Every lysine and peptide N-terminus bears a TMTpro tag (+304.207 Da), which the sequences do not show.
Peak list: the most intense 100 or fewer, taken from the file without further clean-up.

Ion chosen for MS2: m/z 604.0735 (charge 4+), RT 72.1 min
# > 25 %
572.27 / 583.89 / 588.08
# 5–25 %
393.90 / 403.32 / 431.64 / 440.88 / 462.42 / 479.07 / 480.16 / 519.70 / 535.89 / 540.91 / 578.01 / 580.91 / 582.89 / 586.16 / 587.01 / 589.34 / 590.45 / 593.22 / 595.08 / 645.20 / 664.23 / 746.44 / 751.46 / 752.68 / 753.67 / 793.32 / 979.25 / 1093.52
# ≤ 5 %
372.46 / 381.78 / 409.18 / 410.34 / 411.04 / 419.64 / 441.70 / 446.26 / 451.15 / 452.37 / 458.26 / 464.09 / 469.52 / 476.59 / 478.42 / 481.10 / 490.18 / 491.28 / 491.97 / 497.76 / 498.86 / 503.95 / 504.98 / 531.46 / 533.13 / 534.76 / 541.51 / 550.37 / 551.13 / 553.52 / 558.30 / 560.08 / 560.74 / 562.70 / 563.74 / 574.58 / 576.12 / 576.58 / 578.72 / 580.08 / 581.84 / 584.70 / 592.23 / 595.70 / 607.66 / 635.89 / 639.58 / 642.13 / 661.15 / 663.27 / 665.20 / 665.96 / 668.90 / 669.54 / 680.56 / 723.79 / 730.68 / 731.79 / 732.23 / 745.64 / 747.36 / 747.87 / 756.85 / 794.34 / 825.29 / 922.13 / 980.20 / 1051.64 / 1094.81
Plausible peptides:
1. KGEM[Oxidation]HLNGEEALAYAR: 99%
Mods: oxidation on M4 | Error: -2.8 ppm | Share of listed intensity explained: 26% | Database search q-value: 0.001
Ions assigned:
m/z 409.18: y3
m/z 462.42: b3(2+)
m/z 480.16: y4
m/z 481.10: y4+i
m/z 535.89: b4(2+)
m/z 540.91: b9(3+) or y14(3+)
m/z 583.89: b10(3+)
m/z 593.22: y5
m/z 664.23: y6
m/z 665.20: y6+i
m/z 746.44: b8(2+)
m/z 793.32: y7
m/z 1093.52: y10

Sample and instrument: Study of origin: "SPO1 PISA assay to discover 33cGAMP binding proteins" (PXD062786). Species of origin: Bacillus phage SPO1. Infected lysate plus ligand (200 µM) heated 48–58 °C; soluble fraction reduced, alkylated, precipitated, trypsin/LysC digested, TMTpro 16-plex labelled, pooled, high-pH fractionated (6); Orbitrap Eclipse with FAIMS, 180-min nanoLC, SPS-MS3 quantification. Recorded for this sample: material: phage-infected cell lysate; extract: soluble protein after heat treatment (PISA); multiplexed conditions: buffer control, 3′3′-cGAMP 200 µM, 3′3′-cGG 200 µM; heat gradient 48–58 °C. Digestion of the proteins employed trypsin. The mass spectrometer used was Orbitrap Eclipse, with CID as the fragmentation method. Fragment masses are of low resolution, good to about 0.5 m/z.